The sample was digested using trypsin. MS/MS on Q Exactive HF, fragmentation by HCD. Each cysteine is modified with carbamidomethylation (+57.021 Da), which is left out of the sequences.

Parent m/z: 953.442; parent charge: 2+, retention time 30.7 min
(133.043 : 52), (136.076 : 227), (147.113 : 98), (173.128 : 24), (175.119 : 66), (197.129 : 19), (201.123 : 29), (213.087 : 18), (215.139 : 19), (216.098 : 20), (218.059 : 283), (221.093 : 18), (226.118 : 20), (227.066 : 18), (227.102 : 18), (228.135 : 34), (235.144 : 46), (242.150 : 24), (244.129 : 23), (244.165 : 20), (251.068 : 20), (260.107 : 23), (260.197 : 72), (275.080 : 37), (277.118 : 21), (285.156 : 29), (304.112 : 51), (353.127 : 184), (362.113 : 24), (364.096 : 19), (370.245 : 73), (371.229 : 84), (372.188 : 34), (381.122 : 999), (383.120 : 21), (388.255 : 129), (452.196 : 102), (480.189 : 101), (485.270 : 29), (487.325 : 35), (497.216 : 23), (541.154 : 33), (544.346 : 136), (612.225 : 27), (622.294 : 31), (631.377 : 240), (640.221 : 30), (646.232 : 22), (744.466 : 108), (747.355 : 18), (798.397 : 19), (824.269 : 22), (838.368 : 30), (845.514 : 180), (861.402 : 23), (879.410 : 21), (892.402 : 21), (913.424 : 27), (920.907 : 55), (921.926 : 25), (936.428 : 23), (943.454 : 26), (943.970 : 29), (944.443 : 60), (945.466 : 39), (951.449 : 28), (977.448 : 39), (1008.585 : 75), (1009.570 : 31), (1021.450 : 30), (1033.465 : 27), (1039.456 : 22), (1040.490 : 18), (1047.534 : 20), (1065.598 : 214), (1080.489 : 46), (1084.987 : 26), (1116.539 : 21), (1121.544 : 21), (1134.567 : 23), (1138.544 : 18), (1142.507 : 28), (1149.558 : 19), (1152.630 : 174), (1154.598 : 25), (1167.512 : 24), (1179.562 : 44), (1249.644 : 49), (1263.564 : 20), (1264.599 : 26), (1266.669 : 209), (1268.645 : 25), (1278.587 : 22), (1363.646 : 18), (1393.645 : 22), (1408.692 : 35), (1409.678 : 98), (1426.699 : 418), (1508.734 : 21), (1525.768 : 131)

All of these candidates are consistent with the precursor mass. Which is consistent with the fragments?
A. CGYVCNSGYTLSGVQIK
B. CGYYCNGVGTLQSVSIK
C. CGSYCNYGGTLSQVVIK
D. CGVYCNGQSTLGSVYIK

Candidate A.

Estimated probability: 99%
Matched peaks: 133.043 a1; 136.076 imm. Y; 147.113 y1; 173.128 int LS-CO; 197.129 int TL-H2O; 201.123 int LS; 215.139 int TL; 218.059 b2; 221.093 int GY; 226.118 int SGV-H2O; 228.135 int VQ; 242.150 int QI; 244.129 int SGV; 260.107 int VC; 260.197 y2; 275.080 int CN; 285.156 int GVQ; 353.127 a3; 362.113 int CNS; 370.245 y3-H2O; 371.229 y3-NH3; 372.188 int SGVQ; 381.122 b3; 388.255 y3; 452.196 a4; 480.189 b4; 487.325 y4; 544.346 y5; 612.225 a5; 631.377 y6; 640.221 b5; 744.466 y7; 824.269 b7-NH3; 845.514 y8; 944.443 precursor-H2O 2+; 1065.598 y10; 1152.630 y11; 1249.644 y12-NH3; 1266.669 y12; 1408.692 y13-H2O; 1409.678 y13-NH3; 1426.699 y13; 1508.734 y14-NH3; 1525.768 y14